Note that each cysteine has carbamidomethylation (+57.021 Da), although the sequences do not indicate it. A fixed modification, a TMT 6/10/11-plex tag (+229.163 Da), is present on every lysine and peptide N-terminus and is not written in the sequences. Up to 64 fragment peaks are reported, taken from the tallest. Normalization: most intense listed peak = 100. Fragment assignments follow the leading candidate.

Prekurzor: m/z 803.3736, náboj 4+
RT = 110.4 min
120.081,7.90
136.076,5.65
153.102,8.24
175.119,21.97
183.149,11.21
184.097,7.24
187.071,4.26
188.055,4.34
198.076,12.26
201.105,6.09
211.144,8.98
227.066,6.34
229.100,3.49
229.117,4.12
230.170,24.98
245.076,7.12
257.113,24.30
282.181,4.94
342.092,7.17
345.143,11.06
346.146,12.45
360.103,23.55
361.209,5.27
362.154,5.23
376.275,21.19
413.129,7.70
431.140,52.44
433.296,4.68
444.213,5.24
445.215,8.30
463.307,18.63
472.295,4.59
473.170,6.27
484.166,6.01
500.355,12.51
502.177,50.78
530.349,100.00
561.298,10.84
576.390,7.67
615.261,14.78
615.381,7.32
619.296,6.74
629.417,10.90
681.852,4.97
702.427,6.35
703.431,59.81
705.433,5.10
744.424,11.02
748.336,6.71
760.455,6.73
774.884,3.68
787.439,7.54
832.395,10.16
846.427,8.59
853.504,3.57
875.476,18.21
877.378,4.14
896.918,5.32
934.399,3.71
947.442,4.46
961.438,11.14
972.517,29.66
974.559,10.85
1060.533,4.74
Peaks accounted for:
* 175.119 = y1
* 500.355 = y4
* 615.381 = y5
* 744.424 = y6
* 972.517 = y8
* 361.209 = b1
* 619.296 = b3
* 748.336 = b4
* 877.378 = b5
* 934.399 = b6
* 681.852 = b8 2+
* 774.884 = b10 2+
* 832.395 = b11 2+
* 896.918 = b12 2+
* 961.438 = b13 2+
* 230.170 = cleaved tag
Call: MEEEEGAKGEDEEMADPMEDVIIR [90%]
Modifications: only the fixed ones
Calculated monoisotopic mass: 3209.4820 Da
Share of listed intensity explained: 21%
Cleavages seen: 15 of 23
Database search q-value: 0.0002
From protein: RRP12-like protein (RRP12, Q5JTH9)
Observed mass: 3209.465 Da

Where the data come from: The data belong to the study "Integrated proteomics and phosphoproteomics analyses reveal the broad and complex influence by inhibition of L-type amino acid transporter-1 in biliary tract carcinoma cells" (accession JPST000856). Source organism: Homo sapiens. The sample: strain: KKU-213; material: biliary tract cancer cells; extract: whole proteome. The peptides come from proteins digested with trypsin. Source instrument: Q Exactive.